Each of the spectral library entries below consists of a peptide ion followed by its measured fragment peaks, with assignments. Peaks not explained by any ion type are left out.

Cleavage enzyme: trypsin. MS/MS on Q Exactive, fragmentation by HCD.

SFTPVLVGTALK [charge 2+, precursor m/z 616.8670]
#1 120.08;0.24 imm F
#2 129.10;0.12 y(1)-H2O
#3 130.09;0.06 y(1)-NH3
#4 147.11;0.15 y(1)
#5 169.13;0.33 int. PV-CO
#6 171.11;0.08 int. TP-CO
#7 181.10;0.06 int. TP-H2O
#8 197.13;0.32 int. PV
#9 199.11;0.32 int. TP
#10 207.11;1.00 a(2)
#11 235.11;0.62 b(2)
#12 260.20;0.12 y(2)
#13 280.16;0.09 int. TPV-H2O
#14 298.18;0.07 int. TPV
#15 310.21;0.14 int. PVL
#16 336.16;0.16 b(3)
#17 409.28;0.06 int. PVLV
#18 411.26;0.06 int. TPVL
#19 432.28;0.07 y(4)
#20 449.29;0.29 y(9) 2+
#21 489.30;0.28 y(5)
#22 490.81;0.14 y(10)-H2O 2+
#23 588.38;0.33 y(6)
#24 701.46;0.60 y(7)
#25 800.53;0.26 y(8)
#26 879.57;0.06 y(9)-H2O
#27 897.58;0.82 y(9)
#28 998.62;0.19 y(10)
Estimated probability: 99%

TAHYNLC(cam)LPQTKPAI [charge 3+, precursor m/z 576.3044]
#1 101.07;0.08 imm Q
#2 110.07;0.29 imm H
#3 132.10;0.09 y(1)
#4 133.04;0.65 imm C(cam)
#5 136.08;0.35 imm Y
#6 300.19;0.47 y(3)
#7 310.15;0.24 b(3)
#8 327.17;0.39 int. PQT
#9 340.20;0.09 int. QTK-H2O
#10 350.68;0.15 b(6) 2+
#11 358.21;0.08 int. QTK
#12 368.72;0.07 y(7)-H2O 2+
#13 369.21;0.06 y(7)-NH3 2+
#14 377.73;0.91 y(7) 2+
#15 422.18;0.06 b(7)-NH3 2+
#16 428.29;0.15 y(4)
#17 430.69;0.07 b(7) 2+
#18 455.26;0.37 int. PQTK
#19 473.21;0.11 b(4)
#20 529.34;0.24 y(5)
#21 587.26;0.44 b(5)
#22 623.35;0.13 int. PQTKPA
#23 640.37;0.16 y(6)-NH3
#24 672.34;0.16 a(6)
#25 700.34;0.75 b(6)
#26 736.44;0.08 y(7)-H2O
#27 754.45;1.00 y(7)
#28 843.34;0.14 b(7)-NH3
#29 860.37;0.58 b(7)
#30 973.45;0.16 b(8)
Estimated probability: 99%

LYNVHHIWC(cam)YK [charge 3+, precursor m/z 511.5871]
#1 110.07;0.41 imm H
#2 129.10;0.43 y(1)-H2O
#3 130.09;0.16 y(1)-NH3
#4 136.08;1.00 imm Y
#5 147.11;0.25 y(1)
#6 249.16;0.32 a(2)
#7 278.11;0.18 int. YN
#8 310.18;0.21 y(2)
#9 453.72;0.09 y(6) 2+
#10 470.21;0.15 y(3)
#11 522.25;0.17 y(7) 2+
#12 656.28;0.31 y(4)
#13 710.34;0.19 y(10) 2+
#14 764.39;0.12 b(6)
#15 769.37;0.25 y(5)
#16 906.42;0.33 y(6)
#17 1043.49;0.10 y(7)
Estimated probability: 99%